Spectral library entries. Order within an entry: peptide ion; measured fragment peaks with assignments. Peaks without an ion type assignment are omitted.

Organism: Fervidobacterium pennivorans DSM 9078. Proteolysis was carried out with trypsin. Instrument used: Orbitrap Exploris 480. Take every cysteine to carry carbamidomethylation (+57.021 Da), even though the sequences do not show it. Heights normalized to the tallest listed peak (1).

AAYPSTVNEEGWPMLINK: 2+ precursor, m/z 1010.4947
129.102 0.14 y1-H2O; 136.075 1.00 Imm-Y; 147.113 0.10 y1; 185.092 0.09 int(PS); 229.100 0.07 int(PM); 244.129 0.07 y2-NH3; 261.123 0.07 int(YP); 261.155 0.46 y2
268.129 0.22 int(PST-H2O); 286.139 0.13 int(PST); 306.144 0.09 b3; 342.184 0.16 int(PML); 357.214 0.08 y3-NH3; 374.239 0.24 y3; 385.208 0.07 int(PSTV); 455.269 0.07 int(PMLI)
487.323 0.13 y4; 628.292 0.09 int(PSTVNE); 698.391 0.10 y6-NH3; 715.417 0.86 y6; 857.926 0.15 y15 2+; 901.498 0.09 y7; 958.519 0.23 y8; 1087.558 0.17 y9
1216.599 0.11 y10; 1330.642 0.29 y11; 1429.715 0.11 y12; 1530.747 0.07 y13; 1617.792 0.08 y14; 1714.856 0.13 y15
ID confidence: firm

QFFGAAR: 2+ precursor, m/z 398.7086
120.081 1.00 Imm-F; 129.066 0.03 int(GA); 143.082 0.02 int(AA); 158.092 0.06 y1-NH3; 175.119 0.19 y1; 177.102 0.02 int(FG-CO); 205.097 0.04 int(FG); 229.130 0.07 y2-NH3
246.155 0.08 y2; 248.139 0.12 a2; 258.123 0.13 b2-H2O; 259.107 0.02 b2-NH3; 261.145 0.05 y5 2+; 276.134 0.05 b2; 300.167 0.02 y3-NH3; 317.192 0.10 y3
357.185 0.04 y4-NH3; 374.214 0.61 y4; 389.703 0.22 precursor-H2O 2+; 406.174 0.03 b3-NH3; 504.257 0.04 y5-NH3; 521.283 0.62 y5; 668.350 0.10 y6
ID confidence: firm

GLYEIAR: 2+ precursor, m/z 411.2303
136.076 1.00 Imm-Y; 143.118 0.90 a2; 157.133 0.06 int(IA-CO); 158.093 0.07 y1-NH3; 171.113 0.12 b2; 175.119 0.33 y1; 185.128 0.05 int(IA); 229.131 0.07 y2-NH3
246.156 0.09 y2; 265.119 0.12 int(YE-CO); 293.113 0.16 int(YE); 359.240 0.36 y3; 470.272 0.06 y4-H2O; 488.282 0.43 y4; 651.345 0.69 y5
ID confidence: firm

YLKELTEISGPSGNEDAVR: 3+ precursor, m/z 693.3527
136.076 0.96 Imm-Y; 175.119 0.47 y1; 240.134 0.40 int(ISG-H2O); 258.146 0.32 int(ISG); 345.224 0.30 y3; 472.725 0.84 y9 2+; 748.424 0.30 b6; 760.356 0.76 y7
847.388 1.00 y8; 877.472 0.80 b7; 944.440 0.99 y9; 1001.461 0.63 y10; 1088.495 0.79 y11
ID confidence: firm